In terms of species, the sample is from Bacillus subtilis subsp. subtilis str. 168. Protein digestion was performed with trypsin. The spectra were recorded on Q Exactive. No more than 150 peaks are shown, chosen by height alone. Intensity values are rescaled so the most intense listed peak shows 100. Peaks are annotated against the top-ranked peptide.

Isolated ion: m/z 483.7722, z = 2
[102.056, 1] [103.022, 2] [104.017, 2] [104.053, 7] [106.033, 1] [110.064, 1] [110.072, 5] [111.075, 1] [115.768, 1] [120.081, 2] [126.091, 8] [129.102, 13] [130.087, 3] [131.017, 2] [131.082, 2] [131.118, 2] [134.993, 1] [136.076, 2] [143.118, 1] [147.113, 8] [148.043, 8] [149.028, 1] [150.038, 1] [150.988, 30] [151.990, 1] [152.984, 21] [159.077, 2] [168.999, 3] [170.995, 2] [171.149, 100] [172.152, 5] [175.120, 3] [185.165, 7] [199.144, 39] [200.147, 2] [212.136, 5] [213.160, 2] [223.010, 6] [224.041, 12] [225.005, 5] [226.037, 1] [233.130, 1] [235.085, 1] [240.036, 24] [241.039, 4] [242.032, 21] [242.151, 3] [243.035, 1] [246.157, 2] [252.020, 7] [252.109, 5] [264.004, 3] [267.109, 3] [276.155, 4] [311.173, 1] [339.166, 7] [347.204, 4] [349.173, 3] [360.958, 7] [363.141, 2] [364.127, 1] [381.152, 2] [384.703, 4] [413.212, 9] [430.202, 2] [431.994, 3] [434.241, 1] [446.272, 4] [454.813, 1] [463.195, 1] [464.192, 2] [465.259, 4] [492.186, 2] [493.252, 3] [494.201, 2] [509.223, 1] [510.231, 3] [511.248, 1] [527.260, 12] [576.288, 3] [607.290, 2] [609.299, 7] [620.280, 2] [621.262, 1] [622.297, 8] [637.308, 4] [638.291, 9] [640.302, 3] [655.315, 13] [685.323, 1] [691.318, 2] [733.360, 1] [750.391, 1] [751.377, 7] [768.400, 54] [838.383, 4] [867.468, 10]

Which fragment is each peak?
y1 +K = 147.113 | y2 +E = 276.155 | y3 +H = 413.212 | y4 +N = 527.260 | y5 +Q = 655.315 | y6 +L = 768.400 | y6^2+ = 384.703 | y7 +V = 867.468 | y7^2+ = 434.241 | b2 +VV = 199.144 | y1-18 = 129.102 | y1-17 = 130.087 | y4-17 = 510.231 | y5-18 = 637.308 | y5-17 = 638.291 | y6-18 = 750.391 | y6-17 = 751.377 | a2 = 171.149 | int. VL-28 = 185.165 | int. VL = 213.160 | int. LQ = 242.151 | int. NH = 252.109 | int. HE = 267.109 | int. NHE-18 = 363.141 | int. NHE = 381.152 | int. LQNH = 493.252 | immonium E = 102.056 | immonium H = 110.072 | immonium H isotope = 111.075 | a2 isotope = 172.152 | b2 isotope = 200.147

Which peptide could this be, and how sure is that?
VVLQNHEK
Match probability: 99%

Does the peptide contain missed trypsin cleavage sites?
There are none.

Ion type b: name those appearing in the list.
b2.

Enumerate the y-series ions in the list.
y1, y2, y3, y4, y5, y6 and y7.

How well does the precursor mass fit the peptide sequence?
Taking 483.7720 as the calculated m/z, the error equals +0.4 ppm.